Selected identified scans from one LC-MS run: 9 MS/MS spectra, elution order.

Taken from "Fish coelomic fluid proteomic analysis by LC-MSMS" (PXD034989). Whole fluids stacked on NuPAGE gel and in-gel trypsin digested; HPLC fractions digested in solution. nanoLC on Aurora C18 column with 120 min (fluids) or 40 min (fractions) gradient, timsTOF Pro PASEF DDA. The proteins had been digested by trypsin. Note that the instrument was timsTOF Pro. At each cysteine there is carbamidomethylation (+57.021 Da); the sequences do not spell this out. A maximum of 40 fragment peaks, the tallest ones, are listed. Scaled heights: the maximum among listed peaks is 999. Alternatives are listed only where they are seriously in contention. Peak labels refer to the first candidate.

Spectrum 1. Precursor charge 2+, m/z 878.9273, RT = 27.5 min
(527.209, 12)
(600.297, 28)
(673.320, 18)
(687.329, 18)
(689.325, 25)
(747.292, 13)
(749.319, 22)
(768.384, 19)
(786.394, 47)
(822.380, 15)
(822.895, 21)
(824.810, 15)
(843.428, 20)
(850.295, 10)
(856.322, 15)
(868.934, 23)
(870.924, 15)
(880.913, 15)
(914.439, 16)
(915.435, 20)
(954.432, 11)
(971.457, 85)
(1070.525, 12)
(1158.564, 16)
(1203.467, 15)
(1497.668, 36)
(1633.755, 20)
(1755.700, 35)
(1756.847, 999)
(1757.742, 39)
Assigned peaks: 689.325: y5, 914.439: y8, 971.457: y9, 1070.525: y10, 822.380: y15++, 600.297: b5, 687.329: b6, 786.394: b7, 843.428: b8, 954.432: y9-NH3, 1497.668: y14-H2O, 768.384: b7-H2O, 1756.847: precursor
First choice: LKQDDSVGPGASYTYR
Conf.: 0.90
Competing matches: none
Formula: C76H117N21O27
Explained intensity: 80%
Residues the ladder does not order: K2-D5, P9-A11, S12-R16

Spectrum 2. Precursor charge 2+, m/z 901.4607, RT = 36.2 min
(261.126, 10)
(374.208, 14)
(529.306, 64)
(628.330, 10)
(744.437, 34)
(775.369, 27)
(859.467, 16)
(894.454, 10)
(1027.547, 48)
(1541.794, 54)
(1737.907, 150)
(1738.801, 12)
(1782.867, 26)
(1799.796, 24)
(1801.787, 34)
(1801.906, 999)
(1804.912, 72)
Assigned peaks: 529.306: y5, 744.437: y7, 859.467: y8, 1027.547: y10, 1541.794: y15, 261.126: b2, 374.208: b3, 775.369: b7, 1801.906: precursor
First choice: LM[Oxidation]LGETNPADSKPGSIR
Conf.: 0.90
Competing matches: none
Formula: C75H128N22O27S
Explained intensity: 79%
Residues the ladder does not order: L1-M2, G4-N7, P8-A9, S11-K12, P13-R17

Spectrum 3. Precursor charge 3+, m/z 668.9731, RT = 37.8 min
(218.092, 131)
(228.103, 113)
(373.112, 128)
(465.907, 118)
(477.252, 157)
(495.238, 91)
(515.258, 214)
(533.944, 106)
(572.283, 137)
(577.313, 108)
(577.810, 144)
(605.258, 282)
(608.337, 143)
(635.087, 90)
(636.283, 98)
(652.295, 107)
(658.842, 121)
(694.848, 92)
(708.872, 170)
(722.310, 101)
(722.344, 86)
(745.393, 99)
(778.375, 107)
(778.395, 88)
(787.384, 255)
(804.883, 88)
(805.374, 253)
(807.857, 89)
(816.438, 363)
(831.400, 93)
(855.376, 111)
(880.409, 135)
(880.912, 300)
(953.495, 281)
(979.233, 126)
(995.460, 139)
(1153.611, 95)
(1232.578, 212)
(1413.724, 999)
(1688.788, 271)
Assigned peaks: 608.337: y6, 745.393: y7, 816.438: y8, 953.495: y9, 477.252: y9++, 1153.611: y11, 577.313: y11++, 658.842: y12++, 1413.724: y13, 787.384: y14++, 1688.788: y15, 880.409: y16++, 778.375: y14-H2O++, 577.810: y11++ 13C
First choice: NMADCPYSLHAHGIAYGK
Conf.: 0.99
Competing matches: none
Formula: C87H129N25O26S2
Explained intensity: 48%
Residues the ladder does not order: N1-M2, S8-L9, G13-K18

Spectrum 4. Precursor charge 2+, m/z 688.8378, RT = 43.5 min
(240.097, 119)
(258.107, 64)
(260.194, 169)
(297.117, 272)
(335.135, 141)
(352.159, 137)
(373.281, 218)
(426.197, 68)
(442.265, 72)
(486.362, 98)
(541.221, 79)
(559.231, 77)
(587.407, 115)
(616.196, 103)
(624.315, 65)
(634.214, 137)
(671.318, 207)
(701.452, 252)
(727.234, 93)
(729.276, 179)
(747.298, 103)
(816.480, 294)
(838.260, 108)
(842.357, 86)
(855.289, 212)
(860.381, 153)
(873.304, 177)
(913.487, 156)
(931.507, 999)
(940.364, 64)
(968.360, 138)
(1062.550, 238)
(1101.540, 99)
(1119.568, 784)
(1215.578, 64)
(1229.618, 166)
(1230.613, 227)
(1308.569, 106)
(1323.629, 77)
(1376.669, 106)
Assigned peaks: 260.194: y2, 373.281: y3, 486.362: y4, 587.407: y5, 701.452: y6, 816.480: y7, 931.507: y8, 1062.550: y9, 1119.568: y10, 624.315: y11++, 258.107: b2, 913.487: y8-H2O, 1229.618: y11-H2O, 1230.613: y11-NH3, 240.097: b2-H2O, 297.117: b3-H2O, 873.304: b8-H2O, 1376.669: precursor, 442.265: int(NTII)
First choice: EQGMDDNTIIIK
Conf.: 0.99
Competing matches: none
Formula: C57H97N15O22S
Explained intensity: 65%
Residues the ladder does not order: I11-K12

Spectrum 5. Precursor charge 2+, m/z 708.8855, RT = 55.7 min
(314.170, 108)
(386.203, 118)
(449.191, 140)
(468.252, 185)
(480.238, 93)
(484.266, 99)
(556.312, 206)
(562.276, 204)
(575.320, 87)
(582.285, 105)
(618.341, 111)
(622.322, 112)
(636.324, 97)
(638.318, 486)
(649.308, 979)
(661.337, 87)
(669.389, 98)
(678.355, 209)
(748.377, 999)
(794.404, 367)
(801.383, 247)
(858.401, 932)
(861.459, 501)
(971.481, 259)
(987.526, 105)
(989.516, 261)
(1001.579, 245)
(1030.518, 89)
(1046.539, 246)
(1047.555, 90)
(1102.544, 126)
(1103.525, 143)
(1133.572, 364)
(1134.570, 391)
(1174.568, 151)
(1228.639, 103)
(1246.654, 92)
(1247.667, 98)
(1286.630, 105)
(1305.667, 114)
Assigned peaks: 449.191: y3, 562.276: y4, 649.308: y5, 748.377: y6, 861.459: y7, 989.516: y8, 1046.539: y9, 1133.572: y10, 1246.654: y11, 556.312: b6, 669.389: b7, 1228.639: y11-H2O, 386.203: int(LSGQ), 1134.570: y10 13C, 1247.667: y11 13C
First choice: AVLSGQLVSLNCR
Conf.: 0.99
Competing matches: none
Formula: C59H105N19O19S
Explained intensity: 50%
Protein match: Ig-like domain-containing protein (GSONMT00032907001, A0A060Y868)
Location: 40-52
Residues the ladder does not order: A1-V2, N11-R13
Probably mixed in: ELAMLGYGTM[Oxidation]VSK, 2+, precursor 708.35. Ions: 314.170: b3, 638.318: y6, 801.383: y7, 858.401: y8, 971.481: y9

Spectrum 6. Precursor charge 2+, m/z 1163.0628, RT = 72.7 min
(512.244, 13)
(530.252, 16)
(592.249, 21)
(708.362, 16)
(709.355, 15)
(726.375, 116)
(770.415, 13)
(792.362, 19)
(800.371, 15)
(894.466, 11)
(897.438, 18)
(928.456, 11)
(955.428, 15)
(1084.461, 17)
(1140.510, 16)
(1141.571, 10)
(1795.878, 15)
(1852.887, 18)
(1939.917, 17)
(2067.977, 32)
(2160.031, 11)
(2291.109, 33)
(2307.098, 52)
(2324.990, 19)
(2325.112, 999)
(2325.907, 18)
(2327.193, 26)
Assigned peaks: 592.249: y4, 792.362: y6, 955.428: y7, 1084.461: y8, 800.371: y13++, 1795.878: y15, 1852.887: y16, 1939.917: y17, 2067.977: y18, 530.252: b6, 726.375: b8, 894.466: b10, 512.244: b6-H2O, 708.362: b8-H2O, 709.355: b8-NH3, 2325.112: precursor
First choice: ASVQSGPVPATFVEYTVQECR
Conf.: 0.99
Competing matches: none
Formula: C101H157N27O34S
Explained intensity: 86%
Protein match: Si:ch211-262h13.5 (si:ch211-262h13.5, A0A8K9WYB1)
Location: 186-206
Residues the ladder does not order: A1-V3, P7-V8, P9-A10, T11-V13, T16-V17, Q18-R21

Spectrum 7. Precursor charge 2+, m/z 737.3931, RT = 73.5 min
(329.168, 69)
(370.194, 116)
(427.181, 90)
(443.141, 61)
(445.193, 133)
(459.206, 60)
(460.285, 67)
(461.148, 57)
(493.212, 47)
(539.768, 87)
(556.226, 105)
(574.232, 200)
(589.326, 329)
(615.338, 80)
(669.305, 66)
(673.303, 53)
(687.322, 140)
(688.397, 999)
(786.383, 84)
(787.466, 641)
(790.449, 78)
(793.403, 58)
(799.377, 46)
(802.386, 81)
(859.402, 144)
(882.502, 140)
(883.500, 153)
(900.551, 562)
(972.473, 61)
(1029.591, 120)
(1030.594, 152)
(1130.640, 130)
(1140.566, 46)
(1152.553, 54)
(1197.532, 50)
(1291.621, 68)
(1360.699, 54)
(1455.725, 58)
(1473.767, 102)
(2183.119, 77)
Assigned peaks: 460.285: y4, 589.326: y5, 688.397: y6, 787.466: y7, 900.551: y8, 1029.591: y9, 1130.640: y10, 1360.699: y12, 445.193: b4, 574.232: b5, 687.322: b6, 786.383: b7, 427.181: b4-H2O, 556.226: b5-H2O, 669.305: b6-H2O, 1473.767: precursor, 459.206: int(DTEL), 461.148: int(DDTE), 1030.594: y9 13C
First choice: LDDTELVVEITAR
Conf.: 0.99
Competing matches: none
Formula: C63H108N16O24
Explained intensity: 72%
Residues the ladder does not order: I10-R13

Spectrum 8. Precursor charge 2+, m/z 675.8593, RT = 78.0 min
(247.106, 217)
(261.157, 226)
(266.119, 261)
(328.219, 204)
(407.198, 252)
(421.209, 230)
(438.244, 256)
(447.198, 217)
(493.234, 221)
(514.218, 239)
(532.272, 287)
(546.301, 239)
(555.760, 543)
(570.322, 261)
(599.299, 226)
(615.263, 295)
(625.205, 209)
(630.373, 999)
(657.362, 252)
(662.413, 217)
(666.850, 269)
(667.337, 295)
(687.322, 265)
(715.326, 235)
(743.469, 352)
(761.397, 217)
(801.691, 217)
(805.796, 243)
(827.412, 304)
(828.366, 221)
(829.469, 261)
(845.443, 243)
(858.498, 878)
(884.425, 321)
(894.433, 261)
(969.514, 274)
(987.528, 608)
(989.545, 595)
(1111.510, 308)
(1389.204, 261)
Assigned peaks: 630.373: y6, 743.469: y7, 858.498: y8, 987.528: y9, 493.234: b4, 969.514: y9-H2O, 247.106: b2-H2O, 666.850: precursor-H2O++, 667.337: precursor-NH3++
First choice: YTVEDIEGALLK
Conf.: 0.90
Competing matches: none
Formula: C61H99N13O21
Explained intensity: 33%
Residues the ladder does not order: Y1-V3, E7-K12

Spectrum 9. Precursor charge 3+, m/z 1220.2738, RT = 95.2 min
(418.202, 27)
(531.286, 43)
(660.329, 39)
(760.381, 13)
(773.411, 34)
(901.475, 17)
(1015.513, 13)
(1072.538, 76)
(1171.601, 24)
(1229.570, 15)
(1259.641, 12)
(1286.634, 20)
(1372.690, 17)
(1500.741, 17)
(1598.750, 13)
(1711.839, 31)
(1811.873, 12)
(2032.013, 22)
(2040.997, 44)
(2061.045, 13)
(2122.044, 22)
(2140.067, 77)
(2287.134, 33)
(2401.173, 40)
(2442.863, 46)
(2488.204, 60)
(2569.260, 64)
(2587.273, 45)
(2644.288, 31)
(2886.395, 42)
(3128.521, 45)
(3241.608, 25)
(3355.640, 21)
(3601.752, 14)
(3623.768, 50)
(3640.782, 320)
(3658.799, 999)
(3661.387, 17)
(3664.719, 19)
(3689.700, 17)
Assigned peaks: 418.202: y3, 531.286: y4, 660.329: y5, 773.411: y6, 901.475: y7, 1015.513: y8, 1072.538: y9, 1171.601: y10, 1372.690: y12, 760.381: y13++, 2061.045: y18, 1598.750: b15, 1711.839: b16, 2040.997: b19, 2140.067: b20, 2287.134: b21, 2401.173: b22, 2488.204: b23, 2587.273: b24, 2644.288: b25, 2886.395: b27, 3128.521: b29, 3241.608: b30, 3355.640: b31, 2122.044: b20-H2O, 2569.260: b24-H2O, 3658.799: precursor
First choice: VITNFNSAHDNTGNIITDLVFNSVGNQLELNER
Conf.: 0.90
Competing matches: none
Formula: C157H248N46O55
Explained intensity: 77%
Residues the ladder does not order: V1-I15, T17-L19, E32-R33